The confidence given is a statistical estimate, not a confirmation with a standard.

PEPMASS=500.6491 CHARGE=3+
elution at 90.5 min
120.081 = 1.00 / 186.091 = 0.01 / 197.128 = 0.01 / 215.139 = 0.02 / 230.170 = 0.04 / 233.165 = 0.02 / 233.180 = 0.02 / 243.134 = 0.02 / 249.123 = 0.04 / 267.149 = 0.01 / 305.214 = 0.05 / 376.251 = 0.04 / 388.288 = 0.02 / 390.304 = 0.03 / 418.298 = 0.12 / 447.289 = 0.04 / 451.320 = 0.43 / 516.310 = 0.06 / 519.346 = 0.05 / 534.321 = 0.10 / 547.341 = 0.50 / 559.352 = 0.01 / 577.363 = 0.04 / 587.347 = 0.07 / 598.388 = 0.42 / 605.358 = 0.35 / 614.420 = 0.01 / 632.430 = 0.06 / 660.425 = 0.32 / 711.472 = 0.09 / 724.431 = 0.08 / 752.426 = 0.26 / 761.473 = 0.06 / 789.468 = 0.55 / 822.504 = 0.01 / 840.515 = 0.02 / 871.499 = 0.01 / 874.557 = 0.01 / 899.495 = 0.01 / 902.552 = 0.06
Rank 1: [TMTpro]-LEIELFK[TMTpro], probability 99%
PTMs: a TMTpro tag on the N-terminus and a TMTpro tag on K7
Monoisotopic mass: 1498.9256 Da
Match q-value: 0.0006
Protein match: Vascular cell adhesion protein 1 (Vcam1, P29534)
Protein positions: 148-154
Protein's organism: Rattus norvegicus
Precursor neutral mass: 1498.925 Da
Residues whose order the peaks leave open: none
Identified fragments: 120.081 imm F, 215.139 internal EI-CO, 243.134 internal EI, 305.214 whole tag, 390.304 a1, 418.298 b1, 451.320 y1, 519.346 a2, 547.341 b2, 598.388 y2, 632.430 a3, 660.425 b3, 711.472 y3, 761.473 a4, 789.468 b4, 822.504 y4-H2O, 840.515 y4, 874.557 a5, 902.552 b5

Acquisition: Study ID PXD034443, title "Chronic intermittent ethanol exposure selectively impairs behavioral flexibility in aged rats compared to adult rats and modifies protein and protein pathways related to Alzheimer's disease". Species sampled: Rattus norvegicus. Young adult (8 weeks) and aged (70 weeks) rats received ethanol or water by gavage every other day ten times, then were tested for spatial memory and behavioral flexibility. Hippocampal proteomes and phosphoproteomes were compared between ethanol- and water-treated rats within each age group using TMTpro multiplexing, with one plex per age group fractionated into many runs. Conditions of this sample: material: hippocampus; time: young adult (8 weeks old at start); tmt mix: ethanol gavage and water gavage rats; fraction: 10. Digested with trypsin. Instrument of acquisition: Q Exactive HF.